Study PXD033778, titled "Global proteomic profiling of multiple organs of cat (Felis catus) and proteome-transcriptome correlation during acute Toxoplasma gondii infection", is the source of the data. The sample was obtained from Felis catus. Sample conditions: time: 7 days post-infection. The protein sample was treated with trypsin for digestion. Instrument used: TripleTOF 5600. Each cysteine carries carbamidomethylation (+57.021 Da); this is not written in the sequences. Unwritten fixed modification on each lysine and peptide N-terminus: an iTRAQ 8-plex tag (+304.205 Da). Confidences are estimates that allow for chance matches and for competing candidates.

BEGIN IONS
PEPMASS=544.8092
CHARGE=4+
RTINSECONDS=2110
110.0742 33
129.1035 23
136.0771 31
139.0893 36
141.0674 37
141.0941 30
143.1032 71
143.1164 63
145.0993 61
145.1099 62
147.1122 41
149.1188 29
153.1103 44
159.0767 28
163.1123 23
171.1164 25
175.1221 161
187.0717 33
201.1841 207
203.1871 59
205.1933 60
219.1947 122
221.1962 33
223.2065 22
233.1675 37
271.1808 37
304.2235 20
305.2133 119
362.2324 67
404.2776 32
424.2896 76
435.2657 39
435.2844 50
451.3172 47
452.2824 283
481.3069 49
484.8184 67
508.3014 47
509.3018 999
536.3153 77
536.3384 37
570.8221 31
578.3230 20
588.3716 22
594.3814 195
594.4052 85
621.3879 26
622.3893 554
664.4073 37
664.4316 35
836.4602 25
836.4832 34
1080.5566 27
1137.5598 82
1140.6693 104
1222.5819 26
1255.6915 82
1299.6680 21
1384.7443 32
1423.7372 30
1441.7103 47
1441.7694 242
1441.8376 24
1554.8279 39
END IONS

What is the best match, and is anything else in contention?
FGLLGEDGDKTFLR (high, 99%)

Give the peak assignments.
175.1221 y1
435.2657 y3
536.3153 y4
484.8184 y5^2
1140.6693 y7
1255.6915 y8
1384.7443 y9
1441.7694 y10
1554.8279 y11
452.2824 b1
509.3018 b2
622.3893 b3
271.1808 y2-NH3
1423.7372 y10-H2O
424.2896 a1
481.3069 a2
594.3814 a3
159.0767 int. GE-CO
187.0717 int. GE
305.2133 cleaved tag